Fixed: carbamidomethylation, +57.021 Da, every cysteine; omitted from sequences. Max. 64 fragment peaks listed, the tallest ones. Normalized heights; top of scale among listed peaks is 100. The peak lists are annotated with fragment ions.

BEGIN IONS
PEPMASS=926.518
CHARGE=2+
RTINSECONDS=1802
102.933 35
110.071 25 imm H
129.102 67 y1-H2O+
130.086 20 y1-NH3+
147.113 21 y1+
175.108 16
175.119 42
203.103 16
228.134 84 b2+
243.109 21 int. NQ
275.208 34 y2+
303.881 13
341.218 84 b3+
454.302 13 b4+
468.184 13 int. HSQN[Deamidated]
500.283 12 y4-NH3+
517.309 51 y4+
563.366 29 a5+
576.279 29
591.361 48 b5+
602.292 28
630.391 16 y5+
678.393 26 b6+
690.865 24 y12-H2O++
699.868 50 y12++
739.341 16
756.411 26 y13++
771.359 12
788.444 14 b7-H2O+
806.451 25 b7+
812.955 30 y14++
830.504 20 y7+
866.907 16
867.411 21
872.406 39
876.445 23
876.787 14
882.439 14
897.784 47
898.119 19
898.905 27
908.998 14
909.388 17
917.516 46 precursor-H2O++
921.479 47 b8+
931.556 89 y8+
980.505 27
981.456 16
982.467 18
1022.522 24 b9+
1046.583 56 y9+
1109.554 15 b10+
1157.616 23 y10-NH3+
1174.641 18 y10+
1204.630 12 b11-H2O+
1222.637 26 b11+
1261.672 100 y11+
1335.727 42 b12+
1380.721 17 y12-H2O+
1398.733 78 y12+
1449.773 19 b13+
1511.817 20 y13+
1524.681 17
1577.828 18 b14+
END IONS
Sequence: VQLLHSQN[Deamidated]TSLINQKK
Estimated confidence: 99%
Not ruled out: nothing close
Modified residues: deamidation on N8; Molecular formula: C80H138N24O26; Theoretical neutral mass: 1851.0214 Da; Share of listed intensity explained: 72%; Bonds covered: 14 of 15; Stretches of unproven order: V1-Q2

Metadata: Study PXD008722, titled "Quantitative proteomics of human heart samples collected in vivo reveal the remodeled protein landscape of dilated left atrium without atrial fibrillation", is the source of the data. Sample species: Homo sapiens. The proteins underwent trypsin digestion. Precursors were fragmented using HCD; instrument: Q Exactive.